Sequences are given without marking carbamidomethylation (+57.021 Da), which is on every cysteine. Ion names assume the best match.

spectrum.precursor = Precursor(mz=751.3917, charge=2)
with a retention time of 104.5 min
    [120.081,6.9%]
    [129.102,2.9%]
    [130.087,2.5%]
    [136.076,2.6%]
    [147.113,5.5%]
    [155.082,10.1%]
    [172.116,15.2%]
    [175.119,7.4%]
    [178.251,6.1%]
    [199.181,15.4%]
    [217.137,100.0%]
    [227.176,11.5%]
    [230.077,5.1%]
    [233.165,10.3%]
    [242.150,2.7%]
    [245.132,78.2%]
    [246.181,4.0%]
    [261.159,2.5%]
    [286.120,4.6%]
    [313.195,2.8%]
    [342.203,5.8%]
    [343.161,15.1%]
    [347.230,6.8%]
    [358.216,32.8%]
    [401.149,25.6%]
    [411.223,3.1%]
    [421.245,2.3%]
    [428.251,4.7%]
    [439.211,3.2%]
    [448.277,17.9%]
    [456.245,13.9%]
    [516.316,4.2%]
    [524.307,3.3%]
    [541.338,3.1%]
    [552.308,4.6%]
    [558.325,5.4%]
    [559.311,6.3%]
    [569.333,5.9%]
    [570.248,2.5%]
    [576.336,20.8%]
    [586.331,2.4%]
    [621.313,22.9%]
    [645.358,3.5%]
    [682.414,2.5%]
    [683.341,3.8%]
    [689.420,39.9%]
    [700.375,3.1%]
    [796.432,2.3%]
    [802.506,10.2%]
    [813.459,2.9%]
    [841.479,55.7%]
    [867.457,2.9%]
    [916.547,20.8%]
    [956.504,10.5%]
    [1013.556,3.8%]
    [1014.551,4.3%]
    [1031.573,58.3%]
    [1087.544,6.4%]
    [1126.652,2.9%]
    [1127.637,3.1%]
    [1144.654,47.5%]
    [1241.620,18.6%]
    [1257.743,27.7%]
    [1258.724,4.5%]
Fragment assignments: 120.081 imm. F; 175.119 y1; 233.165 a2; 261.159 b2; 286.120 int PGM; 342.203 int VEL; 358.216 b3; 401.149 int PGMD; 421.245 y7++; 516.316 y4; 621.313 y11++; 645.358 y5; 841.479 y7; 956.504 y8; 1087.544 y9; 1241.620 y11
Call: FLPGMDPVELLDR
ID confidence: 0.99
Modified residues: none; Calculated mass: 1500.7647 Da; Bond coverage: 8 of 12; Precursor neutral mass: 1500.769 Da; Order taken from the database: F1-L2, P7-V8, L10-D12
Probable second peptide in the scan: MLLLDNIIQTTVK [z=2] - 147.113 y1; 245.132 b2; 246.181 y2; 347.230 y3; 448.277 y4; 576.336 y5; 586.331 b5; 689.420 y6; 700.375 b6; 802.506 y7; 813.459 b7; 916.547 y8; 1031.573 y9; 1144.654 y10; 1257.743 y11

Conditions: The origin of the sample is Moorella thermoacetica ATCC 39073. Proteins extracted with 1% SDS and 8 M urea, sonicated, trypsin digested, C18 spin column cleanup; EASY-nano-LC 1200 coupled to Orbitrap Fusion Lumos, DDA, label-free. Recorded for this sample: strain: ATCC 39073. The proteins underwent trypsin digestion. Instrument: Orbitrap Fusion Lumos; fragmentation: HCD.